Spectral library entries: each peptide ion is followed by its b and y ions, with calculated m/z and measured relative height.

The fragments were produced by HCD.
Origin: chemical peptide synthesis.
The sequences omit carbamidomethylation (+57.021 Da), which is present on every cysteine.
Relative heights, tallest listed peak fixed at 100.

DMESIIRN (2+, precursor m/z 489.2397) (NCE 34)
133.0608;60 "y1"
247.0747;47 "b2"
258.1686;2 "y4^2"
289.1619;36 "y2"
376.1173;12 "b3"
402.2459;51 "y3"
463.1493;4 "b4"
515.3300;24 "y4"
602.3621;96 "y5"
731.4046;100 "y6"

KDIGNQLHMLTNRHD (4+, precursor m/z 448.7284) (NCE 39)
134.0448;24 "y1"
214.1060;16 "y3^2"
244.1292;21 "b2"
264.6425;5 "b5^2"
271.1037;42 "y2"
321.6513;5 "y5^2"
341.8311;17 "y8^3"
357.2133;17 "b3"
378.1934;9 "y6^2"
414.2347;15 "b4"
427.2048;40 "y3"
443.7136;11 "y7^2"
453.7432;5 "b8^2"
512.2431;58 "y8^2"
528.2776;17 "b5"
541.2477;28 "y4"
568.7851;6 "y9^2"
642.2954;77 "y5"
656.3362;11 "b6"
718.3466;31 "y12^2"
755.3795;100 "y6"
769.4203;5 "b7"
886.4200;99 "y7"
1023.4789;47 "y8"
1136.5630;8 "y9"

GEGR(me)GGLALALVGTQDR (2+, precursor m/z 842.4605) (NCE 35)
175.1190;68 "y1"
187.0713;3 "b2"
244.0928;3 "b3"
414.2096;6 "b4"
448.7511;5 "b10^2"
576.2736;19 "y5"
675.3420;13 "y6"
749.4285;100 "y15^2"
788.4261;17 "y7"
825.4577;28 "b9"
859.4632;22 "y8"
896.4948;15 "b10"
972.5472;16 "y9"
1009.5789;18 "b11"
1043.5844;27 "y10"
1108.6473;15 "b12"
1156.6685;6 "y11"
1165.6688;4 "b13"
1213.6899;12 "y12"
1270.7114;41 "y13"
1509.8020;29 "b16"

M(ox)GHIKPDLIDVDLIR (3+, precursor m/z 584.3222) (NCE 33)
175.1190;12 "y1"
205.0641;3 "b2"
288.2030;3 "y2"
342.1230;10 "b3"
398.1945;12 "b7^2"
401.2871;21 "y3"
454.7366;20 "b8^2"
455.2071;8 "b4"
511.2786;3 "b9^2"
516.3140;30 "y4"
568.7921;11 "b10^2"
583.3021;6 "b5"
584.8323;10 "y10^2"
615.3824;35 "y5"
618.3263;2 "b11^2"
648.8797;3 "y11^2"
675.8397;3 "b12^2"
730.4094;100 "y6"
773.9512;2 "y13^2"
795.3818;7 "b7"
802.4620;2 "y14^2"
843.4935;23 "y7"
908.4658;10 "b8"
956.5775;7 "y8"
1071.6045;3 "y9"
1136.5769;1 "b10"
1168.6572;6 "y10"

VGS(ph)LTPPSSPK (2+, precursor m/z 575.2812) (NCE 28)
147.1128;4 "y1"
157.0972;4 "b2"
244.1656;18 "y2"
258.1448;2 "y5^2"
306.6712;2 "y6^2"
324.0955;4 "b3"
331.1976;2 "y3"
515.2824;7 "y5"
538.2272;2 "b5"
612.3351;100 "y6"
713.3828;33 "y7"
826.4669;6 "y8"
993.4653;2 "y9"
1050.4867;5 "y10"

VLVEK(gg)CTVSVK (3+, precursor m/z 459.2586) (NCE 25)
147.1128;11 "y1"
213.1598;32 "b2"
312.2282;3 "b3"
333.2133;13 "y3"
342.2080;2 "b5^2"
432.2816;6 "y4"
468.2526;15 "y7^2"
532.7739;19 "y8^2"
533.3293;7 "y5"
582.3081;100 "y9^2"
638.8501;38 "y10^2"
693.3600;16 "y6"
935.4979;16 "y7"
944.4870;2 "b7"
1064.5405;8 "y8"

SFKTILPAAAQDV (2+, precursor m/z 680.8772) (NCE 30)
118.0863;20 "y1"
233.1132;40 "y2"
235.1077;13 "b2"
361.1718;27 "y3"
394.2393;7 "b7^2"
429.7578;13 "b8^2"
432.2089;13 "y4"
464.2504;13 "b4"
465.2764;27 "b9^2"
577.3344;27 "b5"
622.3377;7 "b12^2"
671.3359;100 "y7"
690.4185;80 "b6"
784.4199;13 "y8"
858.5084;27 "b8"
929.5455;33 "b9"
1000.5826;20 "b10"
1128.6411;20 "b11"
1243.6681;13 "b12"

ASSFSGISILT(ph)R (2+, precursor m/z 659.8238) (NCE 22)
159.0764;9 "b2"
175.1190;10 "y1"
246.1084;6 "b3"
356.1330;9 "y2"
393.1768;8 "b4"
469.2170;13 "y3"
480.2089;16 "b5"
537.2732;14 "y9^2"
580.7892;19 "y10^2"
582.3011;12 "y4"
624.3052;11 "y11^2"
650.3144;48 "b7"
669.3331;95 "y5"
782.4172;16 "y6"
839.4387;70 "y7"
926.4707;100 "y8"
1073.5391;33 "y9"
1160.5712;11 "y10"

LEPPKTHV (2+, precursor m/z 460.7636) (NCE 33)
118.0863;4 "y1"
243.1339;22 "b2"
255.1452;13 "y2"
291.1739;12 "y5^2"
339.7003;98 "y6^2"
356.1928;13 "y3"
484.2878;7 "y4"
581.3406;53 "y5"
678.3933;100 "y6"

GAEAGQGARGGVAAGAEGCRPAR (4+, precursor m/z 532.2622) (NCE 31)
129.0659;17 "b2"
175.1190;2 "y1"
258.1085;10 "b3"
329.1456;3 "b4"
343.2088;2 "y3"
358.6847;6 "y6^2"
458.7245;1 "y8^2"
487.2353;9 "y9^2"
495.5882;3 "y15^3"
519.2672;3 "y16^3"
522.7538;10 "y10^2"
538.2744;27 "y17^3"
558.2723;10 "y11^2"
580.9605;11 "y18^3"
595.2799;1 "b20^3"
599.9677;86 "y19^3"
607.8066;1 "y12^2"
623.6467;100 "y20^3"
636.3173;1 "y13^2"
664.8281;4 "y14^2"
666.6609;71 "y21^3"
798.3853;3 "b9"
912.4282;1 "b11"

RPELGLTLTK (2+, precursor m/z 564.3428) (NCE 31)
147.1128;57 "y1"
248.1605;93 "y2"
254.1611;7 "b2"
361.2445;14 "y3"
383.2037;7 "b3"
384.2242;21 "b7^2"
491.2900;14 "b9^2"
553.3093;14 "b5"
666.3933;43 "b6"
767.4410;100 "b7"
880.5251;100 "b8"
971.5771;14 "y9"
981.5728;50 "b9"